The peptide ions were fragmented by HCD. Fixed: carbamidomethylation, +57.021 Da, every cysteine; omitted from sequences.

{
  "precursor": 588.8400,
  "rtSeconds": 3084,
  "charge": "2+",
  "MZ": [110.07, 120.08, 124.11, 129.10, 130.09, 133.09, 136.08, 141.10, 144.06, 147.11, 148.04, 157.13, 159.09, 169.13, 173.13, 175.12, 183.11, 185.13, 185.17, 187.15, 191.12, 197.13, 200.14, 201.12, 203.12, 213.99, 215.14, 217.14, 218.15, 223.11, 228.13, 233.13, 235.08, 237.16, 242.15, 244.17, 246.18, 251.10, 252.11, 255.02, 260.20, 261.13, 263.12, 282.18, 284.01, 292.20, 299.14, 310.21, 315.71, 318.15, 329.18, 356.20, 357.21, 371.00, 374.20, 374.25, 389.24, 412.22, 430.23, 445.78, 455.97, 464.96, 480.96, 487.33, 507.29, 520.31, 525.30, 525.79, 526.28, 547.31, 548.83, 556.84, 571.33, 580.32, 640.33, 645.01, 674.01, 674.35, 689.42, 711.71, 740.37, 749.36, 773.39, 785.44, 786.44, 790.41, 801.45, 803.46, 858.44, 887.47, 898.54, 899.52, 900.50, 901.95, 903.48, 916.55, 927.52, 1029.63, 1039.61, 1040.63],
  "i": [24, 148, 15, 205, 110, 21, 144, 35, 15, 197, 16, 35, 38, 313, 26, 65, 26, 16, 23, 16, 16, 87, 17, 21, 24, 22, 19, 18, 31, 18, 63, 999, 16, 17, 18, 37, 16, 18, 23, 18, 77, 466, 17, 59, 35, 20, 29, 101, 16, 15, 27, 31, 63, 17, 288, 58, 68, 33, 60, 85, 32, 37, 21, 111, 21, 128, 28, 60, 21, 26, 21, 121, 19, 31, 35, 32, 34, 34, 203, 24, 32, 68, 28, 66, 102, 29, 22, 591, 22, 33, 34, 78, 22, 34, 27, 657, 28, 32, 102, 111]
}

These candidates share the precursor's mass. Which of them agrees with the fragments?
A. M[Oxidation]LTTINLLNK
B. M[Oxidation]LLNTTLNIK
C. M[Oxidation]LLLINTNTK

The answer is M[Oxidation]LLNTTLNIK, option B. Match counts for b and y ions: 5 for A, 8 for B and 6 for C.

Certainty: secure, 99%
Marked peaks: y1-H2O 129.10 | y1-NH3 130.09 | y1 147.11 | internal TL-CO 187.15 | b2-CH4SO 197.13 | internal LN-CO 200.14 | internal TL 215.14 | internal LN 228.13 | a2 233.13 | y2 260.20 | b2 261.13 | b3-CH4SO 310.21 | internal LNT 329.18 | b3-H2O 356.20 | y3-NH3 357.21 | internal LNTT 430.23 | y4 487.33 | b5-CH4SO 525.30 | precursor-CH4SO 2+ 556.84 | precursor-NH3 2+ 580.32 | y6 689.42 | y7-H2O 785.44 | y7-NH3 786.44 | y7 803.46 | y8-H2O 898.54 | y8-NH3 899.52 | y8 916.55 | y9 1029.63